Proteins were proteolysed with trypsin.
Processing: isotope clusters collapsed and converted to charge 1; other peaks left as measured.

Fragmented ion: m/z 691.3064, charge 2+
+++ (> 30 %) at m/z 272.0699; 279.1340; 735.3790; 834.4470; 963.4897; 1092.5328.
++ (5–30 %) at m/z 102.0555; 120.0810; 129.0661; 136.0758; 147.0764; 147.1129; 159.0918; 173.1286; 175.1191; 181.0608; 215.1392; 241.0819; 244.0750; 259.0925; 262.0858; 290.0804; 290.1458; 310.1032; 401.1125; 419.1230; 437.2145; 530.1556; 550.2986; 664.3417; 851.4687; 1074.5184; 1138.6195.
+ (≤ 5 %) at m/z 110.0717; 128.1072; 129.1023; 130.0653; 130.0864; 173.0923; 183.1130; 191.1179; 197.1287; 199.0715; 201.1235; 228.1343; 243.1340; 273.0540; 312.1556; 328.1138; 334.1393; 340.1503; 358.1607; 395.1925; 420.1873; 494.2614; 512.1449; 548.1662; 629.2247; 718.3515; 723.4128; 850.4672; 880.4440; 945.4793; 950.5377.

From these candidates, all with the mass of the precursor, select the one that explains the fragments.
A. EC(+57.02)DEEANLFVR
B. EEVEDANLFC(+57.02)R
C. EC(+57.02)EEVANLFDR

EC(+57.02)EEVANLFDR, labeled C. How many b and y ions match? 3 for A, 3 for B and 12 for C.

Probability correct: 99%
Fragment annotation:
a1: 102.0555
imm(F): 120.0810
y1: 175.1191
int(NL): 228.1343
int(EE-H2O): 241.0819
int(EE): 259.0925
a2: 262.0858
b2-H2O: 272.0699
b2: 290.0804
y2: 290.1458
int(EEV-H2O): 340.1503
int(EEV): 358.1607
b3-H2O: 401.1125
b3: 419.1230
y3-NH3: 420.1873
y3: 437.2145
b4-H2O: 530.1556
b4: 548.1662
y4: 550.2986
b5-H2O: 629.2247
y5: 664.3417
y6-NH3: 718.3515
y6: 735.3790
y7: 834.4470
y8-H2O: 945.4793
y8: 963.4897
y9-H2O: 1074.5184
y9: 1092.5328